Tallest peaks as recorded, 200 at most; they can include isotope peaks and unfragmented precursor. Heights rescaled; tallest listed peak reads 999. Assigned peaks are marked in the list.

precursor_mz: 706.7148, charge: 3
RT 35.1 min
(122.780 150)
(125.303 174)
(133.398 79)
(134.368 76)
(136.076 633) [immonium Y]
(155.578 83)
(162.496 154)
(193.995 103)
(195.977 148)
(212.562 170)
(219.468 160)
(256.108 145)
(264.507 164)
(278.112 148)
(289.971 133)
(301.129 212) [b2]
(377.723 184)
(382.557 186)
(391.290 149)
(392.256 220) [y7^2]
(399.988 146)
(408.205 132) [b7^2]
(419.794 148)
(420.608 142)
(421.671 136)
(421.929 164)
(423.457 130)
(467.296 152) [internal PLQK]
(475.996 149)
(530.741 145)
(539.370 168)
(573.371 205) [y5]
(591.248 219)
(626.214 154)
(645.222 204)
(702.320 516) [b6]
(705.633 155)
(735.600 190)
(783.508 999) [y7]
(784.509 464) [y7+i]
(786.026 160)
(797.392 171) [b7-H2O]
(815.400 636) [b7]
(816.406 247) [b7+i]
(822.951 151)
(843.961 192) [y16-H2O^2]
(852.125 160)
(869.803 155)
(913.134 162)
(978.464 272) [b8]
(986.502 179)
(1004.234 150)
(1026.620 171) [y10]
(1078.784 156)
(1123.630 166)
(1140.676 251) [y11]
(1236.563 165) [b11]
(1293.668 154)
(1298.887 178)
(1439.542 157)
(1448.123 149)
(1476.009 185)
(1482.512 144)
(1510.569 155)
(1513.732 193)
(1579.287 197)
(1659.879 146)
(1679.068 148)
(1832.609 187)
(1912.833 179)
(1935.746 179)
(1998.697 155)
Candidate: HYLSSNLYNSGVPLQKVAK, 0.99
PTMs: none
Elemental formula: C96H152N26O28
Calculated mass: 2117.1269 Da
Matched intensity: 40%
Bond coverage: 8 of 18

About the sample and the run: Protein digestion was performed with trypsin. What were the spectra measured on? Orbitrap Fusion.